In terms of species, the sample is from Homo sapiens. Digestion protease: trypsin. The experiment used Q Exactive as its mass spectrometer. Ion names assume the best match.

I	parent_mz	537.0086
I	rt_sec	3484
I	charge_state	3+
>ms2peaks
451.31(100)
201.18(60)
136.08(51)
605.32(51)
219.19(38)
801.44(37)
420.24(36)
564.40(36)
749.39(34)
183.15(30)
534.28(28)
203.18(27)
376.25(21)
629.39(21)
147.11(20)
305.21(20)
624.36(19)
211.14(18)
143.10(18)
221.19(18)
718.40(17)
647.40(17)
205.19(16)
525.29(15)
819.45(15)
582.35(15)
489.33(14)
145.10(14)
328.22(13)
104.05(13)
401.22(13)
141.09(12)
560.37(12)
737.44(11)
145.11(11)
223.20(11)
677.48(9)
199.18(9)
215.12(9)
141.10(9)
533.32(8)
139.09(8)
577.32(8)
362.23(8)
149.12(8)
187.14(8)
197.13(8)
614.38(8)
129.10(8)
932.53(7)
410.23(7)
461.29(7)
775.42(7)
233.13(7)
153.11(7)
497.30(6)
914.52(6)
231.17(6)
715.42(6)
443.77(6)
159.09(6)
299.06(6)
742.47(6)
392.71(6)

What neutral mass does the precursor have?
(m/z − 1.00728) × 3 = 1608.004 Da.

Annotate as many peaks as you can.
- 451.31: y1 +K(itraq8)
- 564.40: y2 +I
- 677.48: y3 +L
- 420.24: b1 +(itraq8)-D
- 534.28: b2 +N
- 605.32: b3 +A
- 718.40: b4 +L
- 819.45: b5 +T
- 932.53: b6 +L
- 801.44: b5-H2O
- 914.52: b6-H2O
- 577.32: a3
- 328.22: int(LTL)
- 305.21: tag ion

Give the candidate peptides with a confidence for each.
(itraq8)-DNALTLLIK(itraq8), confident, 99%

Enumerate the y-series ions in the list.
y1, y2 and y3.

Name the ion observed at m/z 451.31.
Ion: y1. m/z: 451.31. Corresponds to the last residue (K), charge 1+.